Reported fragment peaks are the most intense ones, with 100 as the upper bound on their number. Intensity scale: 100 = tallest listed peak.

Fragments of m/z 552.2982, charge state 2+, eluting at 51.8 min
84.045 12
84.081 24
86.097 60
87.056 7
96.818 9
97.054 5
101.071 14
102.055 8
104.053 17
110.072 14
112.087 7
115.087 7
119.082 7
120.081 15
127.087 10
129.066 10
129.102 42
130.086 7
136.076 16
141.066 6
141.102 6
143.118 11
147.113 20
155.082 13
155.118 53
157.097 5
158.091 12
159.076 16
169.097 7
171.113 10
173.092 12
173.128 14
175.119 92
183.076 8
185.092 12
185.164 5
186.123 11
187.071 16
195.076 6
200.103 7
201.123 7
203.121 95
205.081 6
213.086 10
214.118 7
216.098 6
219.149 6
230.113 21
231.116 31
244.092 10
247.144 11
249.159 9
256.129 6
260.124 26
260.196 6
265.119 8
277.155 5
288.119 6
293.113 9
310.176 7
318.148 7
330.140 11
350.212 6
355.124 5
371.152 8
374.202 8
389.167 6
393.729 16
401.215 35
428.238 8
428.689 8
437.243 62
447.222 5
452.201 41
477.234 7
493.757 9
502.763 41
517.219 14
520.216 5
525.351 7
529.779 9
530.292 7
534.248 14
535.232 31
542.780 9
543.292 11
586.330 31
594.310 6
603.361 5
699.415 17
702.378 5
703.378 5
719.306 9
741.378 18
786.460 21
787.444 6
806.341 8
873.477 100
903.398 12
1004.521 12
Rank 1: VMSSLK[Carbamidomethyl]PER (0.90)
Modifications: carbamidomethylation on K6
Calculated mass: 1102.5805 Da
Intensity explained: 45%
Measured neutral mass: 1102.582 Da
Order not shown by the fragments: P7-E8
What each peak is:
ion	m/z
imm(E-18)	84.045
imm(L/I)	86.097
imm(E)	102.055
imm(M)	104.053
imm(R-17)	112.087
y1-17	158.091
internal-SL-28	173.128
y1	175.119
internal-SL	201.123
a2	203.121
b2	231.116
b3	318.148
y5^2+	350.212
y6^2+	393.729
y3	401.215
y7-18^2+	428.238
y7^2+	437.243
y8-18^2+	493.757
y8^2+	502.763
p-18^2+	543.292
y4	586.330
y5	699.415
b6	703.378
y7	873.477
y8	1004.521

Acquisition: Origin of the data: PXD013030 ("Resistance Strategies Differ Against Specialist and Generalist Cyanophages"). Conditions of this sample: organism: Synechococcus; treatment: cyanophage infection. The protein sample was treated with trypsin for digestion. Data were collected with HCD fragmentation on Q Exactive.